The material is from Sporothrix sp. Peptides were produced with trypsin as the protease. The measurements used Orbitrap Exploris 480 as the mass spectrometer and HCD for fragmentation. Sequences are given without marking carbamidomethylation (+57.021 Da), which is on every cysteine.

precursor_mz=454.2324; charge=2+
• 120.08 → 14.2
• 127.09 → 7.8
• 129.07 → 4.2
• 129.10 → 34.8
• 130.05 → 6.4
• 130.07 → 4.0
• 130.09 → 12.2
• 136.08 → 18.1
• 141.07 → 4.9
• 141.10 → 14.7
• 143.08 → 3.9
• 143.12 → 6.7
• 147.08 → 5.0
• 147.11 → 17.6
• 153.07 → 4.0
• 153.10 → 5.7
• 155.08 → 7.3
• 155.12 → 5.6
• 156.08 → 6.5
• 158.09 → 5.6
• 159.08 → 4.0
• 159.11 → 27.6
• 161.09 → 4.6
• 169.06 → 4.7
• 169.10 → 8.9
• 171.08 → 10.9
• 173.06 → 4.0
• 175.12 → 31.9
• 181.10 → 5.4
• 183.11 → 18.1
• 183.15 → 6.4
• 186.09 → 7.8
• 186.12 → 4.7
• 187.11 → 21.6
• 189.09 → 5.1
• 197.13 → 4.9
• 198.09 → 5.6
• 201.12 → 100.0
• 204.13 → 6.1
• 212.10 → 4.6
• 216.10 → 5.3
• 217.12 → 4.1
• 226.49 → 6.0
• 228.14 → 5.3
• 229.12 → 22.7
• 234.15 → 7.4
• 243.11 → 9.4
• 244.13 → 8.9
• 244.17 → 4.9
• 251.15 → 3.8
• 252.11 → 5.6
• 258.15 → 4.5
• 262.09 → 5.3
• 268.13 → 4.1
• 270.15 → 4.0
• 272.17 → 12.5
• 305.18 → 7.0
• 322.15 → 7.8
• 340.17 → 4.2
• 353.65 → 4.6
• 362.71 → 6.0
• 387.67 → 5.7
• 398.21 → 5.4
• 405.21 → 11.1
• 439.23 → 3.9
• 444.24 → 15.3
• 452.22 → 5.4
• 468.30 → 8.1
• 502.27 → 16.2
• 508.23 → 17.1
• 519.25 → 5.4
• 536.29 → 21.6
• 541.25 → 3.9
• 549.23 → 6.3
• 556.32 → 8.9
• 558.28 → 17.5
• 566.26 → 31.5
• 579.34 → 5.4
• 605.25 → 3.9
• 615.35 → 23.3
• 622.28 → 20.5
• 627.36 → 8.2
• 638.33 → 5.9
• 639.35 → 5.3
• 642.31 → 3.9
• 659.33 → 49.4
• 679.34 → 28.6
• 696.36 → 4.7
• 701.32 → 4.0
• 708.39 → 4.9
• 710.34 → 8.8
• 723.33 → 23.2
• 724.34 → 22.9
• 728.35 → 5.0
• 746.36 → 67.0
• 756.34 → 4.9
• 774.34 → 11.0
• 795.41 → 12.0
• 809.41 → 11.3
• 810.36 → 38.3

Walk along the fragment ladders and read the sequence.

The precursor is at m/z 454.2324, its charge is 2+, and its neutral mass is 906.450 Da.

y series, read from the C-terminus, starting from water plus a proton (19.018):
y1 147.11: +128.09 = K
y2 234.15: +87.04 = S
y3 305.18: +71.03 = A
y4 452.22: +147.04 = M(+15.99)
y5 566.26: +114.04 = N
y6 679.34: +113.08 = L/I
MH+ - last y ion: 228.12 = a gap consistent with D + L/I, or E + V

Partial sequence: <228.12>LNM[Oxidation]ASK. L is written for L/I.

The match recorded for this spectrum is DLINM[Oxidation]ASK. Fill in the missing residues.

DL weighs 228.111, for the gap of 228.12.
The whole peptide comes to 906.448 Da, against 906.450 measured.

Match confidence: 99%
Explained peaks: 129.10 is y1-H2O, 130.09 is y1-NH3, 147.11 is y1, 201.12 is a2, 217.12 is y2-NH3, 229.12 is b2, 234.15 is y2, 305.18 is y3, 340.17 is y6^2, 452.22 is y4, 502.27 is y5-CH4SO, 549.23 is y5-NH3, 566.26 is y5, 615.35 is y6-CH4SO, 679.34 is y6